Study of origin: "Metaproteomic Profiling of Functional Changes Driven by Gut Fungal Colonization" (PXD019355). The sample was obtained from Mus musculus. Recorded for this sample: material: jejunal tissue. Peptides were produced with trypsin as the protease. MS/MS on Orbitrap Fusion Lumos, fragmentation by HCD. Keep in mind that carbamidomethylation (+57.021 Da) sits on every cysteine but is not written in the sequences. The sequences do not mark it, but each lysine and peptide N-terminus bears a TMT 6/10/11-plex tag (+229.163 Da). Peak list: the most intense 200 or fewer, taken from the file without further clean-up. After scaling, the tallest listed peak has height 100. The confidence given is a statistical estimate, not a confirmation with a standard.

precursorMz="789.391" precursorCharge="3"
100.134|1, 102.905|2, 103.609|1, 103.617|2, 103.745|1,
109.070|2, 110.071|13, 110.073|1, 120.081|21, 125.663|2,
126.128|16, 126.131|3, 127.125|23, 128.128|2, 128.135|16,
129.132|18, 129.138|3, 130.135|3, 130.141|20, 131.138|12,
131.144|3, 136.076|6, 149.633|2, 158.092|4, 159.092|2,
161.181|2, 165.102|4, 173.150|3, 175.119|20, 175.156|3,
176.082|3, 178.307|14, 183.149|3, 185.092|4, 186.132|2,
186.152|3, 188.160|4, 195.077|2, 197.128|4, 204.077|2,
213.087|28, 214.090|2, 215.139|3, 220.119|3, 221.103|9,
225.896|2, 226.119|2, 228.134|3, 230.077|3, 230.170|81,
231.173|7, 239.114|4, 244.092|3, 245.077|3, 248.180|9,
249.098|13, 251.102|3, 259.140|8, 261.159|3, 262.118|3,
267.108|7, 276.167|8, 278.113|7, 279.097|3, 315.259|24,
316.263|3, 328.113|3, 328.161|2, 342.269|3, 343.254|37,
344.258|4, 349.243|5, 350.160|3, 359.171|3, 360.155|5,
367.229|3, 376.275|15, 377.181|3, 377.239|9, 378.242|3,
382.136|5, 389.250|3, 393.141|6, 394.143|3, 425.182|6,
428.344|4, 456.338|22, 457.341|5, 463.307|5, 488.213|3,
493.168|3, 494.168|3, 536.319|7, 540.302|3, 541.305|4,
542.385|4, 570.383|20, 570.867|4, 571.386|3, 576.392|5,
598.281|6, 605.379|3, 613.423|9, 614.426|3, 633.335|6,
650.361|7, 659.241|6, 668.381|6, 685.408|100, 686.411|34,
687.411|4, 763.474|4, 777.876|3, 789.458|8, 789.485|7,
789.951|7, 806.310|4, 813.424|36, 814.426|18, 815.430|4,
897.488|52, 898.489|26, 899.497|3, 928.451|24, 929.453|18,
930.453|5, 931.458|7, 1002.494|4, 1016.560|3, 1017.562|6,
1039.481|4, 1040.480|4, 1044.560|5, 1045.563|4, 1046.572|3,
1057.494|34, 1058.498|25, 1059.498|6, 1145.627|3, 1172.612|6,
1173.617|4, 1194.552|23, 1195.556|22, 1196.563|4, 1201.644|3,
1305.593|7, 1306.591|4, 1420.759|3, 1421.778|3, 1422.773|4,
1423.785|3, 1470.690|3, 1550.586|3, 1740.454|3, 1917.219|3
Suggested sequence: ILNDPDFQHEDYNFLTR, probability 99%
Modified residues: only the fixed ones
Calculated monoisotopic mass: 2365.1542 Da
Backbone bonds with an ion: 15 of 16
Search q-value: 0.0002
Observed mass: 2365.151 Da
Cleavage: one end was not made by the enzyme
Residues the ladder does not order: P5-D6
Assigned peaks: 685.408 (b4), 230.170 (tag ion), 897.488 (b6), 343.254 (b1), 813.424 (y6), 1057.494 (y8), 686.411 (b4 isotope), 213.087 (int. DP), 898.489 (b6 isotope), 1058.498 (y8 isotope), 928.451 (y7), 315.259 (a1), 1194.552 (y9), 127.125 (reporter ion), 456.338 (b2), 1195.556 (y9 isotope), 120.081 (immonium F), 130.141 (reporter ion), 570.383 (b3), 175.119 (y1), 814.426 (y6 isotope), 929.453 (y7 isotope), 129.132 (reporter ion), 126.128 (reporter ion), 128.135 (reporter ion), 249.098 (int. HE-H2O), 110.071 (immonium H), 131.138 (reporter ion), 276.167 (y2), 259.140 (y2-NH3), 650.361 (y5), 1305.593 (y10-NH3), 278.113 (int. YN), 267.108 (int. HE), 231.173 (tag ion isotope), 536.319 (y4), 668.381 (b4-NH3), 1172.612 (b8), 633.335 (y5-NH3), 1059.498 (y8 2nd isotope), 136.076 (immonium Y), 425.182 (int. YNF), 393.141 (int. DYN), 360.155 (int. PDF), 382.136 (int. HED), 457.341 (b2 isotope), 930.453 (y7 2nd isotope), 1044.560 (b7), 1039.481 (y8-H2O), 1045.563 (b7 isotope), 344.258 (b1 isotope), 1040.480 (y8-H2O isotope), 1173.617 (b8 isotope), 239.114 (int. HE-CO), 542.385 (a3), 1306.591 (y10-NH3 isotope), 428.344 (a2), 687.411 (b4 2nd isotope), 185.092 (int. DP-CO), 197.128 (int. LT-H2O), 158.092 (y1-NH3), 815.430 (y6 2nd isotope), 1196.563 (y9 2nd isotope), 279.097 (int. DY), 316.263 (a1 isotope), 215.139 (int. LT), 228.134 (int. LN), 488.213 (int. PDFQ), 262.118 (int. NF), 394.143 (int. DYN isotope), 328.113 (int. DPD), 899.497 (b6 2nd isotope), 389.250 (y3), 129.138 (reporter ion), 571.386 (b3 isotope), 230.077 (int. ND), 261.159 (int. FL), 126.131 (reporter ion), 131.144 (reporter ion), 1016.560 (a7), 251.102 (int. DY-CO), 245.077 (int. ED), 1046.572 (b7 2nd isotope), 130.135 (reporter ion), 214.090 (int. DP isotope), 128.128 (reporter ion)